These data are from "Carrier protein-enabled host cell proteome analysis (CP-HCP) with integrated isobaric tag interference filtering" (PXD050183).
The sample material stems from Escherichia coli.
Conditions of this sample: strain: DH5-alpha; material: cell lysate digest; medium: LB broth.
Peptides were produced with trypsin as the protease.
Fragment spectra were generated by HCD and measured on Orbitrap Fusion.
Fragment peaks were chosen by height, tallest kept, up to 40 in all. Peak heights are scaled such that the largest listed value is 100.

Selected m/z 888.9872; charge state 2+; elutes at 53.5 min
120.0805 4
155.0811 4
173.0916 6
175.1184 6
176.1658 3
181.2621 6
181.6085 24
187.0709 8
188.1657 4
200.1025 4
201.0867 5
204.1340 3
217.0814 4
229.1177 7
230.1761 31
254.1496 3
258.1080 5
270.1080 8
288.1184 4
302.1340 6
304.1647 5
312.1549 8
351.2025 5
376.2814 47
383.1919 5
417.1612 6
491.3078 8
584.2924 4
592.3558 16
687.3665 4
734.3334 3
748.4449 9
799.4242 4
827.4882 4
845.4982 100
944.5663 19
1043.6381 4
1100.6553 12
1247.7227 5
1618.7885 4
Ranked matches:
1. LDTAEFGVVPGVTDK[+229.1629] (almost certain)
Modifications: a TMT 6/10/11-plex tag on K15
Molecular formula: C77[13C]4H130N17[15N]O26
Calculated monoisotopic mass: 1775.9508 Da
Mass error: +5.1 ppm
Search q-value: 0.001
Source protein: Anaerobic ribonucleoside-triphosphate reductase (nrdD, P28903)
Protein's organism: Escherichia coli
Order not shown by the fragments: L1-D2, T3-E5, G11-V12
Peak identities:
120.0805 4 Imm-F
155.0811 4 internal PG
173.0916 6 internal TA
175.1184 6 ?
176.1658 3 ?
181.2621 6 ?
181.6085 24 ?
187.0709 8 ?
188.1657 4 ?
200.1025 4 ?
201.0867 5 internal AE
204.1340 3 ?
217.0814 4 internal DT
229.1177 7 b2
230.1761 31 ?
254.1496 3 internal VPG
258.1080 5 ?
270.1080 8 internal DTA-H2O
288.1184 4 internal DTA
302.1340 6 internal TAE
304.1647 5 internal FGV
312.1549 8 b3-H2O
351.2025 5 ?
376.2814 47 y1
383.1919 5 b4-H2O
417.1612 6 internal DTAE
491.3078 8 y2
584.2924 4 ?
592.3558 16 y3
687.3665 4 ?
734.3334 3 b7
748.4449 9 y5
799.4242 4 ?
827.4882 4 y6-H2O
845.4982 100 y6
944.5663 19 y7
1043.6381 4 y8
1100.6553 12 y9
1247.7227 5 y10
1618.7885 4 ?